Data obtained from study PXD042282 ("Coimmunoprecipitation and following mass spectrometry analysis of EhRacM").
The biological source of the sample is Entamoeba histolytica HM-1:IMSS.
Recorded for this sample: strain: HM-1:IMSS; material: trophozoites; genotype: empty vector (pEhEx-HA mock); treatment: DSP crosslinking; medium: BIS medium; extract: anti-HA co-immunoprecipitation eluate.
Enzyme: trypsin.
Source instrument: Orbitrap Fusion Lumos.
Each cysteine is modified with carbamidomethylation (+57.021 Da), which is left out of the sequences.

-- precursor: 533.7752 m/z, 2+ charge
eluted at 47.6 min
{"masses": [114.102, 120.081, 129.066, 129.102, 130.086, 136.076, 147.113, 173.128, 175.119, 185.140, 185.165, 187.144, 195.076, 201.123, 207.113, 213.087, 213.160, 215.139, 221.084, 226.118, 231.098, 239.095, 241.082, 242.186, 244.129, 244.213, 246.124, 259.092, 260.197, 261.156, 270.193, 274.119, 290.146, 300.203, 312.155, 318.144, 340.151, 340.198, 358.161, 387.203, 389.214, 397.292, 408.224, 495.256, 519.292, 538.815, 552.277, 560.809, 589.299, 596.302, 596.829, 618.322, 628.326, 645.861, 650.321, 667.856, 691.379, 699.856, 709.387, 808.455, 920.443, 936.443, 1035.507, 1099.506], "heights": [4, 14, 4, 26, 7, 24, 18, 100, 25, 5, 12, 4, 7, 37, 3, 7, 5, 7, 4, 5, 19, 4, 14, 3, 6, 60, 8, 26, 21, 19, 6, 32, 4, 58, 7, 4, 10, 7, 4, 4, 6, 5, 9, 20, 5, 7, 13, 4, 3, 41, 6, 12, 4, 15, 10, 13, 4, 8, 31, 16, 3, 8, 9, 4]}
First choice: EEVLTSFNK
Assignment confidence: 0.99
Chemical formula: C47H75N11O17 | Precursor error: +1.5 ppm | Intensity explained: 33% | Bond coverage: 7 of 8 | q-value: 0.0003 | Source protein: Coatomer subunit beta (EHI_027720, A0A8U0WPC9) | Position in protein: 455-463 | Organism: Entamoeba histolytica
Matched peaks: {"y(5)": 596.302, "y(6)": 709.387, "y(1)-H2O": 129.102, "b(2)": 259.092, "y(4)": 495.256, "y(2)": 261.156, "a(2)": 231.098, "y(1)": 147.113, "y(7)": 808.455, "b(2)-H2O": 241.082, "immonium F": 120.081, "b(3)-H2O": 340.151, "y(3)": 408.224, "y(1)-NH3": 130.086, "y(2)-NH3": 244.129, "b(3)": 358.161, "y(5)-NH3++": 290.146, "y(6)-H2O": 691.379, "b(8)": 920.443}